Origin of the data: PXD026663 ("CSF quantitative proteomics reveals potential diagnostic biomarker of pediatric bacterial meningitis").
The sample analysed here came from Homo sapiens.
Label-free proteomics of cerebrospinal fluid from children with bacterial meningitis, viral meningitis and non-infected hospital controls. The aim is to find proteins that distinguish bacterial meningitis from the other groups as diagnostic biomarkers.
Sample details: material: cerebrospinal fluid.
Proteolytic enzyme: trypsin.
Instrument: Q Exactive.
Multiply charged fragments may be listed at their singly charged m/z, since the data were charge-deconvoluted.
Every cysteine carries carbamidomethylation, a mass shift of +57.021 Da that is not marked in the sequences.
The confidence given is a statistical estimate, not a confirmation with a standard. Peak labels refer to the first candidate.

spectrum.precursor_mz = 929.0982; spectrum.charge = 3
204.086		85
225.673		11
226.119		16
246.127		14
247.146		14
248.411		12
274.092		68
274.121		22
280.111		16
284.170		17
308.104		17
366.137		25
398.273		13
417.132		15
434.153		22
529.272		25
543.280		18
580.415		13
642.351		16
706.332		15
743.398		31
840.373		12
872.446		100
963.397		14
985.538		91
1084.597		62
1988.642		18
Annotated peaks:
| m/z | ion |
|---|---|
| 284.170 | y2+ |
| 529.272 | y5+ |
| 642.351 | y6+ |
| 743.398 | y7+ |
| 872.446 | y8+ |
| 985.538 | y9+ |
| 1084.597 | y10+ |
| 543.280 | b5+ |
| 706.332 | b6+ |
| 226.119 | b2-H2O+ |
| 246.127 | int CL-CO |
| 274.121 | int CL |
| 280.111 | int CF-CO |
| 308.104 | int CF |
Proposed peptide: DKDLAYCLNDGECFVIETLTGSHK [good]
PTMs: only the fixed ones; Formula: C119H185N31O42S2; Theoretical neutral mass: 2784.2735 Da; Matched intensity: 59%; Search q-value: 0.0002; Protein match: Pro-neuregulin-3, membrane-bound isoform (NRG3, P56975); Neutral mass: 2784.273 Da